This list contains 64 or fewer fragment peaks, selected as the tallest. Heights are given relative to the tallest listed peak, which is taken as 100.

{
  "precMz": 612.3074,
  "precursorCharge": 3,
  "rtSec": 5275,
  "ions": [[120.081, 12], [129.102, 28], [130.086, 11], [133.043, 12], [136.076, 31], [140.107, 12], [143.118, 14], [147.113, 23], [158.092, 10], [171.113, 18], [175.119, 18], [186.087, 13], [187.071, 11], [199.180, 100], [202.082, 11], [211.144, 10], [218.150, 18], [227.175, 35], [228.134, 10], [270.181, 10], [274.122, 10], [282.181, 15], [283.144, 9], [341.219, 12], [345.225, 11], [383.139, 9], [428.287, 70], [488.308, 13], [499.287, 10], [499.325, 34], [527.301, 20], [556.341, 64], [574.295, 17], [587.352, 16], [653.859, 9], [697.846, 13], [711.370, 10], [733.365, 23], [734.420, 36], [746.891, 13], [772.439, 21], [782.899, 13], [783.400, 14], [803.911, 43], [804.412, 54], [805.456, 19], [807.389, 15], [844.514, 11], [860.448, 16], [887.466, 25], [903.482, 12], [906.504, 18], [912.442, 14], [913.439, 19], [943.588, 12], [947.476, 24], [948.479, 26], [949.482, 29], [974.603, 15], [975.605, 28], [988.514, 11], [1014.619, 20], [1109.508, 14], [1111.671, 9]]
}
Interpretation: IISNASC(cam)TTN(deam)C(cam)LAPLAK [0.99]
Modifications: carbamidomethylation on C7, deamidation on N10 and carbamidomethylation on C11; Molecular formula: C76H131N21O27S2; Precursor error: +2.1 ppm; Bond coverage: 9 of 16; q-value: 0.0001; Protein: Glyceraldehyde-3-phosphate dehydrogenase (GAPDH, P04406); Location: 146-162; Neutral mass: 1833.900 Da; Residues the ladder does not order: S3-A5, S6-T8, C11-L12, P14-L15
Fragment annotation:
- y1-H2O, 129.10
- y1-NH3, 130.09
- immonium C(cam), 133.04
- y1, 147.11
- a2, 199.18
- y2, 218.15
- b2, 227.18
- int LAP, 282.18
- y4, 428.29
- b5, 499.29
- y5, 499.33
- y7, 772.44
- y8, 887.47
- y9, 988.51

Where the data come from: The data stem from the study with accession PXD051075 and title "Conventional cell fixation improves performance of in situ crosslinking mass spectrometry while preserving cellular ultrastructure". Species in the dataset: Escherichia coli and Homo sapiens. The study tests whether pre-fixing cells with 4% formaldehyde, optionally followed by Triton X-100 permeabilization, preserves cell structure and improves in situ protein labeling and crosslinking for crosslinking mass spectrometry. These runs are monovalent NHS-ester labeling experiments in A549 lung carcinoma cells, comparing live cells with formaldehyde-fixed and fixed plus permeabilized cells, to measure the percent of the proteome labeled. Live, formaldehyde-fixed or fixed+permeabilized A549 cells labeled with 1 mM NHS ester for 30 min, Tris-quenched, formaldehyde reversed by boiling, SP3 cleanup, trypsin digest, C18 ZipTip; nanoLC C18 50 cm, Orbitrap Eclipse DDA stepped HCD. Recorded for this sample: strain: A549; material: cells; treatment: no fixation; dose: 1 mM labeling reagent; time: 30 min labeling; medium: Ham's F-12K with 10% FBS. enzyme=trypsin. The instrument was Orbitrap Eclipse, and the fragmentation method was HCD.